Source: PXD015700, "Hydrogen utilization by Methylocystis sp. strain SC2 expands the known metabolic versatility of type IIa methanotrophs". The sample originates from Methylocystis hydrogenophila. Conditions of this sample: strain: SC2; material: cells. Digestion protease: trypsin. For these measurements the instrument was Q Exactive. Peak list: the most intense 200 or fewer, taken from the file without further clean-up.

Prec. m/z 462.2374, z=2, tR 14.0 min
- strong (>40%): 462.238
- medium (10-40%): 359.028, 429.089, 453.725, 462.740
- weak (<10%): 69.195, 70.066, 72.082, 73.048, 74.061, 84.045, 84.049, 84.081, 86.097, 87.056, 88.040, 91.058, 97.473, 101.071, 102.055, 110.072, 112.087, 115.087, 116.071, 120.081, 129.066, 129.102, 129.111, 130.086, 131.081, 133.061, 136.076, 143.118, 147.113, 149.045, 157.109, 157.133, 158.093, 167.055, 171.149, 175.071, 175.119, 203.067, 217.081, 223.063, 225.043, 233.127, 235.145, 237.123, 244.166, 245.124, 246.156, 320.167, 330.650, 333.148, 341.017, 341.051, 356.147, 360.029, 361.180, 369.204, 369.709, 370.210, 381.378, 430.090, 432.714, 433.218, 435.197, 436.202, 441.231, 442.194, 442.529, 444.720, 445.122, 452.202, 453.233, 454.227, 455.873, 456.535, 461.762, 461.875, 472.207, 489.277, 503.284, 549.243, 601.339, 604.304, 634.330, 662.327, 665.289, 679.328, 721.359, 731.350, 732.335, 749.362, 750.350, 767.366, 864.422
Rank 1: RYDNLSR - high
PTMs: none
Molecular formula: C38H62N14O13
Theoretical neutral mass: 922.4621 Da
Precursor error: -2.0 ppm
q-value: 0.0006
From protein: phosphoenolpyruvate--protein phosphotransferase (ptsP, A0ABX6EKM0)
Precursor neutral mass: 922.460 Da
Identified fragments:
- y1, 175.12
- y4, 489.28
- y5, 604.30
- y6, 767.37
- b2, 320.17
- b3, 435.20
- b4, 549.24
- b5, 662.33
- b6, 749.36
- y1-H2O, 157.11
- y1-NH3, 158.09
- y2-NH3, 245.12
- y6-NH3, 750.35
- b6-H2O, 731.35
- b6-NH3, 732.34
- a1, 129.11
- a5, 634.33
- a6, 721.36
- prec-H2O^2+, 453.23
- prec-NH3^2+, 453.73
- prec^2+, 462.24
- Imm-L/I, 86.10
- Imm-N, 87.06
- Imm-D, 88.04
- Imm-R-NH3, 112.09
- Imm-Y, 136.08
- b3 isotope, 436.20
- prec-NH3^2+ isotope, 454.23
- prec^2+ isotope, 462.74